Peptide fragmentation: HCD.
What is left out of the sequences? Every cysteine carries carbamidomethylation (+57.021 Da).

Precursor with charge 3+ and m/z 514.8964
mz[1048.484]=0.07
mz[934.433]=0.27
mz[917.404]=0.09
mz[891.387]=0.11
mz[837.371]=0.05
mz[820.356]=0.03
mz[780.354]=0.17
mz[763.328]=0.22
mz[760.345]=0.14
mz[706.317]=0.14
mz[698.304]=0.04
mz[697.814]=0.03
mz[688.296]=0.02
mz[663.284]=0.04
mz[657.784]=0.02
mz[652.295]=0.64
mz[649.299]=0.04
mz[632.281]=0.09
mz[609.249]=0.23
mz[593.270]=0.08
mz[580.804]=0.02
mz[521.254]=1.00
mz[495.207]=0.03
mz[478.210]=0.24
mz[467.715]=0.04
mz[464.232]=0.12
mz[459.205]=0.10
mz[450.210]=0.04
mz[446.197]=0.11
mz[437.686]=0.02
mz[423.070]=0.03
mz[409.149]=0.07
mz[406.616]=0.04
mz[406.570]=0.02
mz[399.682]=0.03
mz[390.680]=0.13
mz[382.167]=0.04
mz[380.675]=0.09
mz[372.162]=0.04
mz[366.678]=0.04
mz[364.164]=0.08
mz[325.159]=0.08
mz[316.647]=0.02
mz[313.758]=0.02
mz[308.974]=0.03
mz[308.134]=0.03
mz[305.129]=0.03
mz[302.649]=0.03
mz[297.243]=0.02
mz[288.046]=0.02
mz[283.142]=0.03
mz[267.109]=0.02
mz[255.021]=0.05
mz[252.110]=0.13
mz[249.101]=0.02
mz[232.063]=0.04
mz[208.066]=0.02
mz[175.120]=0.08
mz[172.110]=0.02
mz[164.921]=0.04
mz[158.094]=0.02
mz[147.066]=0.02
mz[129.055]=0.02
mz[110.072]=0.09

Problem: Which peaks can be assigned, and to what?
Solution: imm H 110.072 | y1-NH3 158.094 | y1 175.120 | EH-H2O internal 249.101 | HN internal 252.110 | EH internal 267.109 | PGQ internal 283.142 | b5^2 305.129 | PEH internal 364.164 | b7^2 382.167 | y7^2 390.680 | b8-NH3^2 437.686 | b8^2 446.197 | y9-NH3^2 459.205 | y4 464.232 | y9^2 467.715 | PEHN internal 478.210 | b4 495.207 | y5 521.254 | y11^2 593.270 | b5 609.249 | PEHNPG internal 632.281 | y6 652.295 | y12^2 657.784 | b6-H2O 688.296 | y13-NH3^2 697.814 | y13^2 706.317 | b7 763.328 | y7 780.354 | y8-NH3 820.356 | y8 837.371 | b8 891.387 | y9-NH3 917.404 | y9 934.433 | y10 1048.484

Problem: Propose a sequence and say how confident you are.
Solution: MPEHNPGQMGGTMR
Assignment confidence: very strong

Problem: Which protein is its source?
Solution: CTP synthase 1 (CTPS1, P17812), residues 436 to 449.

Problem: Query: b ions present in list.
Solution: b4, b5, b7 and b8.

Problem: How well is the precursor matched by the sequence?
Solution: theoretical_mz=514.8919; error=+8.8 ppm.